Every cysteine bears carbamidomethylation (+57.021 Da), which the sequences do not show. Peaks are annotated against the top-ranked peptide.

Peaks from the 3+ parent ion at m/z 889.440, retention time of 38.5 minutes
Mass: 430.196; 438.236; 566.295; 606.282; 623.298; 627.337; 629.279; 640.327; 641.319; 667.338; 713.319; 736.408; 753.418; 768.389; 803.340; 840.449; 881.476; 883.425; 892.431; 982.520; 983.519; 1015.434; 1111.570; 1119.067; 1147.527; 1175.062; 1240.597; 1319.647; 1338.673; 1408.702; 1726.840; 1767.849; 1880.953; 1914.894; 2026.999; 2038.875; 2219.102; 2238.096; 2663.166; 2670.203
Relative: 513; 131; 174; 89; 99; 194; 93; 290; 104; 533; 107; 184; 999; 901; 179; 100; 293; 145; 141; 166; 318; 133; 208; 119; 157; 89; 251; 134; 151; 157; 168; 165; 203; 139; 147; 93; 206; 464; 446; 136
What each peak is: {"438.236": "y3 +YQK", "566.295": "y4 +Q", "667.338": "y5 +T", "768.389": "y6 +T", "881.476": "y7 +I", "982.520": "y8 +T", "1111.570": "y9 +E", "1240.597": "y10 +E", "2026.999": "y18", "1119.067": "y20++ +PI", "430.196": "b4", "640.327": "b6 +PI", "753.418": "b7 +I", "840.449": "b8 +S", "2219.102": "y20-H2O", "1175.062": "y21-NH3++", "623.298": "b6-NH3", "1408.702": "b14-H2O", "1767.849": "b17-H2O", "883.425": "p-H2O+++", "627.337": "internal PIISTD", "629.279": "internal PTTAEE"}
Proposed sequence: TAQEPIISTDPTTAEETITTQYQK - 0.99
PTMs: none
Molecular formula: C114H184N28O45
Share of listed intensity explained: 64%
Cleavages seen: 12 of 23
Neutral mass: 2665.298 Da
Stretches of unproven order: T1-E4, P5-I6, T9-A14, Y22-K24

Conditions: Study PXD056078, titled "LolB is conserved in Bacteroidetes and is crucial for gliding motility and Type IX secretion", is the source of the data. Organism of origin: Flavobacterium johnsoniae. Protein cleavage by trypsin. What were the spectra measured on? timsTOF Pro.